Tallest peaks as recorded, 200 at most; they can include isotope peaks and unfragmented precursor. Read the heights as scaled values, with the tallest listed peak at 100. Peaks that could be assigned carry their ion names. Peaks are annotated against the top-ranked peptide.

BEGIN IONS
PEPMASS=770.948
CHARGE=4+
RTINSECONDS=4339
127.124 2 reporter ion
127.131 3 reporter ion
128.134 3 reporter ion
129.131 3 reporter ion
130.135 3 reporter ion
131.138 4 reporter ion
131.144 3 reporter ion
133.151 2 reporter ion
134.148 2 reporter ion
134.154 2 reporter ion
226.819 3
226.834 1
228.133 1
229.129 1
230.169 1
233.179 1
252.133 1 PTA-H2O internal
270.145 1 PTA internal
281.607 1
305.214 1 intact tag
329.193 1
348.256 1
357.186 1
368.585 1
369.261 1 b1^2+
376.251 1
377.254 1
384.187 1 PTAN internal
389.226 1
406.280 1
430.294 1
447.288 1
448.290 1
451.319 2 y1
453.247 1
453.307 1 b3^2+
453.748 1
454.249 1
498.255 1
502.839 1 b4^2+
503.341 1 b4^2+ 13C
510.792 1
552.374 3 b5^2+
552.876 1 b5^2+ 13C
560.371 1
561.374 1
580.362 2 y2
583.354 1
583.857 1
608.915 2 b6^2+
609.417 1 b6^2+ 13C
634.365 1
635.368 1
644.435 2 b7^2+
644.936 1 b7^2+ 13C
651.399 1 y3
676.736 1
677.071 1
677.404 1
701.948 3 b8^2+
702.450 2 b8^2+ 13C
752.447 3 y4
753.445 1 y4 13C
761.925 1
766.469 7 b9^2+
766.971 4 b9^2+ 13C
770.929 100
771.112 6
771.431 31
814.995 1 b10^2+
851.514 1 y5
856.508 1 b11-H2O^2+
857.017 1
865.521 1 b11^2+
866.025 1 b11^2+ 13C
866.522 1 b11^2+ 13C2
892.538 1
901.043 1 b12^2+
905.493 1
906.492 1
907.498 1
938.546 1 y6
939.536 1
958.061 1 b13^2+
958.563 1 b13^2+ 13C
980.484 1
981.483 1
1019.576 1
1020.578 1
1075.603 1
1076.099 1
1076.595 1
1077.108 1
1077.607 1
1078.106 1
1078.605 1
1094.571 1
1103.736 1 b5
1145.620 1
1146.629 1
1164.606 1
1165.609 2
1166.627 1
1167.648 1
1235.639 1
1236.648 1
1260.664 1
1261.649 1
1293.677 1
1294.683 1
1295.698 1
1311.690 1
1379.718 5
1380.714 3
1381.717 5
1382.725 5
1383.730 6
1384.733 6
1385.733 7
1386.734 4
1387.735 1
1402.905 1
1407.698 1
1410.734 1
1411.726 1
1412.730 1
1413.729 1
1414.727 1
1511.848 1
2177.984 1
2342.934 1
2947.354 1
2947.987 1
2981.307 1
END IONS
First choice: [+304.2071]-K[+304.2071]PAVVLADEPTANLDSVTAEK[+304.2071] (confidence 99%)
Elemental formula: C118[13C]21H233N27[15N]6O43; Calculated monoisotopic mass: 3079.7587 Da; Backbone bonds with an ion: 18 of 20; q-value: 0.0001; Protein: ABC transporter, ATP-binding protein (lolD2, Q6MIJ0); Position in protein: 162-182; Organism: Bdellovibrio bacteriovorus; Precursor neutral mass: 3079.763 Da

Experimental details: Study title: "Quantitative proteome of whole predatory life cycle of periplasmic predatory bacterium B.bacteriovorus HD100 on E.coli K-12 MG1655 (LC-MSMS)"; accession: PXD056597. The origin of the sample is Bdellovibrio bacteriovorus HD100. Digested with trypsin. The instrument was Orbitrap Fusion Lumos.